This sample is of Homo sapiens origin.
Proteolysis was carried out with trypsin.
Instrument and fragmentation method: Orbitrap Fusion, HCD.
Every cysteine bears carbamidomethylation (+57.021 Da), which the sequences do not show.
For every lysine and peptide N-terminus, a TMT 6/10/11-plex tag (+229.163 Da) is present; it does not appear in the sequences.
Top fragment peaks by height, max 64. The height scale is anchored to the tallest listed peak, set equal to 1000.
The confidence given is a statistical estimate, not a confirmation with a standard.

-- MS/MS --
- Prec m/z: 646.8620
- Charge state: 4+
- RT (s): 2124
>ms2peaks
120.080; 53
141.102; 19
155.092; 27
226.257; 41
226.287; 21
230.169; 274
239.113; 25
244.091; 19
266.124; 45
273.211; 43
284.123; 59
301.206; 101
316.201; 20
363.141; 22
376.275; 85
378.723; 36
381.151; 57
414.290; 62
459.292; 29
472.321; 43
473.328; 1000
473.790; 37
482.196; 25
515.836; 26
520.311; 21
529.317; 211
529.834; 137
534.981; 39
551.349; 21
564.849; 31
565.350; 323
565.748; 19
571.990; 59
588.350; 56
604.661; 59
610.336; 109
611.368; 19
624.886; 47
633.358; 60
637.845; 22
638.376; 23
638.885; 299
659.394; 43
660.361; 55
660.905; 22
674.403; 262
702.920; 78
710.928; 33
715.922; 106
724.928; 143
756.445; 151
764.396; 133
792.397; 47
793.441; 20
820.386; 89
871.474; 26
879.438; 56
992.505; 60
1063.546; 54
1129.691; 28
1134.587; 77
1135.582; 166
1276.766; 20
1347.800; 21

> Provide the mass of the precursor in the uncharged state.
With 1.00728 as the proton mass, (m/z − 1.00728) × 4 = 2583.419 Da.

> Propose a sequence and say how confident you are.
KTQELAFATHQDPADPK, almost certain

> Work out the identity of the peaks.
120.080,imm F
230.169,tag ion
239.113,internal TH
244.091,internal QD
266.124,internal HQ
284.123,internal DPA
376.275,y1
378.723,y5(2+)
381.151,internal HQD
473.328,y2
482.196,internal THQD
529.834,b5(2+)
565.350,b6(2+)
571.990,b11(3+)
588.350,y3
610.336,b12(3+)
638.885,b7(2+)
659.394,y4
674.403,b8(2+)
715.922,b9-H2O(2+)
724.928,b9(2+)
756.445,y5
871.474,y6
1129.691,b6
1276.766,b7
1347.800,b8

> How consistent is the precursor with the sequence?
We calculate m/z 646.8639, so the error is -3.0 ppm.

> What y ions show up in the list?
y1, y2, y3, y4, y5 and y6.

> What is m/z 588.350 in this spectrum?
The signal at m/z 588.350 corresponds to y3, namely the last 3 residues (DPK), charge 1+.

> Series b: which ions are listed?
b5, b6, b7, b8, b9, b11 and b12.